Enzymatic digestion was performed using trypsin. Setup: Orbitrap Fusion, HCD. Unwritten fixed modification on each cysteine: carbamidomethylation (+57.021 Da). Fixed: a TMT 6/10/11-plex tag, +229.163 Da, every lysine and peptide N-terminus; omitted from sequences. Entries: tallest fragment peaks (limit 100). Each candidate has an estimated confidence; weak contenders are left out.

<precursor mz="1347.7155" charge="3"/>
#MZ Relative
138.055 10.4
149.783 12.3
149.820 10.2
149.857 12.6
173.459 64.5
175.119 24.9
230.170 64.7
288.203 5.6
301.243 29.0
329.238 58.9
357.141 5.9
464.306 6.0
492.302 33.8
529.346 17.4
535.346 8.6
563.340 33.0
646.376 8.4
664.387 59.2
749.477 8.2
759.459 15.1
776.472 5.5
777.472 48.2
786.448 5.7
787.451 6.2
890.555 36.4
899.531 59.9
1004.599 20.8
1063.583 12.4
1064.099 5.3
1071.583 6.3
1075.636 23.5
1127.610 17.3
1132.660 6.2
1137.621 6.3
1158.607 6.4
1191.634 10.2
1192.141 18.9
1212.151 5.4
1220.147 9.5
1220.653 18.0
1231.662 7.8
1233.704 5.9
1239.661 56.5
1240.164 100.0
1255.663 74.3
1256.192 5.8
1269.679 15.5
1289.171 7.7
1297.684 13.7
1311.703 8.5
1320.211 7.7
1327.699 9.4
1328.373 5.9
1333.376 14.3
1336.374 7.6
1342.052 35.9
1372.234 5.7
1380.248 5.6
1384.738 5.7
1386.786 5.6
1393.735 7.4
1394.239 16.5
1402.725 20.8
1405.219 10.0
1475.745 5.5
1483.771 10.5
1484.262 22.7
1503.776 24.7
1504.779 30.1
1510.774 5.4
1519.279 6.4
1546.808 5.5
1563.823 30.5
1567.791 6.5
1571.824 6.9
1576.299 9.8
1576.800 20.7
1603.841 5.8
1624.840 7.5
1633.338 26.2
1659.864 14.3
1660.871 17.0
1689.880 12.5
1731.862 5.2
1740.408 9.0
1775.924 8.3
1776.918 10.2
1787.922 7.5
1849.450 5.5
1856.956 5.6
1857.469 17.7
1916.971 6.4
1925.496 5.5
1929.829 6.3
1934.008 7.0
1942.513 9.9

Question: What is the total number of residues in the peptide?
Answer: 33 residues.

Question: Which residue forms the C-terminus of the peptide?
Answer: R = arginine.

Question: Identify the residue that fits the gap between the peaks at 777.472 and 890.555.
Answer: The peaks are 113.083 apart, matching leucine or isoleucine (L/I) with residue mass 113.084.

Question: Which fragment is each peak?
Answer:
| m/z | ion |
|---|---|
| 175.119 | y1 +R |
| 288.203 | y2 +I |
| 529.346 | y4 +QL |
| 786.448 | y6 +QE |
| 899.531 | y7 +I |
| 1071.583 | y9 +GD |
| 1158.607 | y10 +S |
| 1255.663 | y11 +P |
| 1402.725 | y12 +F |
| 1503.776 | y13 +T |
| 1659.864 | y15 +GV |
| 1787.922 | y16 +Q |
| 1916.971 | y17 +E |
| 1137.621 | y18^2 +K |
| 1239.661 | y20^2 +GF |
| 1519.279 | y26^2 |
| 1576.299 | y27^2 +N |
| 1856.956 | y32^2 |
| 329.238 | b1 +V |
| 492.302 | b2 +Y |
| 563.340 | b3 +A |
| 664.387 | b4 +T |
| 777.472 | b5 +I |
| 890.555 | b6 +L |
| 1004.599 | b7 +N |
| 1075.636 | b8 +A |
| 1132.660 | b9 +G |
| 1233.704 | b10 +T |
| 1563.823 | b13 +NTD |
| 1127.610 | b17^2 |
| 1191.634 | b18^2 +Q |
| 1220.147 | b19^2 +G |
| 1269.679 | b20^2 +V |
| 1320.211 | b21^2 +T |
| 1393.735 | b22^2 +F |
| 1934.008 | b32^2 |
| 1510.774 | y26-NH3^2 |
| 1567.791 | y27-NH3^2 |
| 646.376 | b4-H2O |
| 759.459 | b5-H2O |
| 1546.808 | b13-NH3 |
| 1311.703 | b21-NH3^2 |
| 1925.496 | b32-NH3^2 |
| 301.243 | a1 |
| 464.306 | a2 |
| 535.346 | a3 |
| 749.477 | a5 |
| 1342.052 | p-NH3^3 |
| 357.141 | internal-PSGD |
| 230.170 | cleaved tag |
| 1192.141 | b18^2 isotope |
| 1220.653 | b19^2 isotope |
| 1240.164 | y20^2 isotope |
| 1394.239 | b22^2 isotope |
| 1504.779 | y13 isotope |
| 1576.800 | y27^2 isotope |
| 1660.871 | y15 isotope |
| 1857.469 | y32^2 isotope |

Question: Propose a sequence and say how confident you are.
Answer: VYATILNAGTNTDGFKEQGVTFPSGDIQEQLIR - very strong

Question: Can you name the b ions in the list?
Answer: b1, b2, b3, b4, b5, b6, b7, b8, b9, b10, b13, b17, b18, b19, b20, b21, b22 and b32.

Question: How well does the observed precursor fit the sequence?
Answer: The error is -0.3 ppm, given a calculated m/z of 1347.7160.